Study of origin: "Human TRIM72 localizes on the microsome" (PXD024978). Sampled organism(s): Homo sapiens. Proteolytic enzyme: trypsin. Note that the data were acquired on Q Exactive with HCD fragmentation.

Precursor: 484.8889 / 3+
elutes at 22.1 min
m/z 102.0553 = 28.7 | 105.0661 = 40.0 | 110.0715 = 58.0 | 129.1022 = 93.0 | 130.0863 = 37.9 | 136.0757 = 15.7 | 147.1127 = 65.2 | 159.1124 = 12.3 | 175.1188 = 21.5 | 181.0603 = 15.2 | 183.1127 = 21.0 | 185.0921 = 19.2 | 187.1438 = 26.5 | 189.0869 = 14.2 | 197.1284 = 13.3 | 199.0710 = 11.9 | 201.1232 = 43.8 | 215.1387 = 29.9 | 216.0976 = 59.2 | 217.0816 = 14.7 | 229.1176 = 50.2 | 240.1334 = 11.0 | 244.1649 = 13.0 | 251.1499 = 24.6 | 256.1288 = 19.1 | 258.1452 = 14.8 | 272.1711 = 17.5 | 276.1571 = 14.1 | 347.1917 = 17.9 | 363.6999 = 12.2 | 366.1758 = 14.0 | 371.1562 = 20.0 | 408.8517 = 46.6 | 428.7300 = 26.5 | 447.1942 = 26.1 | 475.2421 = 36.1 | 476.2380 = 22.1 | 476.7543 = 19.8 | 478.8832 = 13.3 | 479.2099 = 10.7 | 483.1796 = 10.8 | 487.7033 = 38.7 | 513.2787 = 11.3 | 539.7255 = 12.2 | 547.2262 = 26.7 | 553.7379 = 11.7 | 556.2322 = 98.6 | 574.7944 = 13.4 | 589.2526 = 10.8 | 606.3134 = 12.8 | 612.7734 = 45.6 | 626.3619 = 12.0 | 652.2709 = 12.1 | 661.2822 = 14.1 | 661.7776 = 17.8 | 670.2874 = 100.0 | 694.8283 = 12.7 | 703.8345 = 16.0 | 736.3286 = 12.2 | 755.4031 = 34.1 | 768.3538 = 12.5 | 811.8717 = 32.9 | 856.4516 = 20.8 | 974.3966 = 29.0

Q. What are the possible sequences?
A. IDIHSC[Carbamidomethyl]NHEAEK
Chance of being right: 99%

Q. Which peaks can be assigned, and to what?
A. Imm-E (102.0553); Imm-H (110.0715); y1-H2O (129.1022); y1-NH3 (130.0863); y1 (147.1127); a2 (201.1232); b2 (229.1176); b4(2+) (240.1334); internal IH (251.1499); y2-H2O (258.1452); y2 (276.1571); y3 (347.1917); internal DIH (366.1758); y9(3+) (371.1562); y10(3+) (408.8517); y11(3+) (447.1942); y4 (476.2380); parent-H2O(3+) (478.8832); parent-NH3(3+) (479.2099); y8(2+) (487.7033); y9-H2O(2+) (547.2262); b9(2+) (553.7379); y9(2+) (556.2322); b10(2+) (589.2526); y10(2+) (612.7734); y11-H2O(2+) (661.2822); y11-NH3(2+) (661.7776); y11(2+) (670.2874); y8 (974.3966)
Probable co-eluting peptide: LTELHTQK, charge 2, m/z 485.27; its peaks: b2 (215.1387); y4 (513.2787); y5 (626.3619); y6 (755.4031); y7 (856.4516)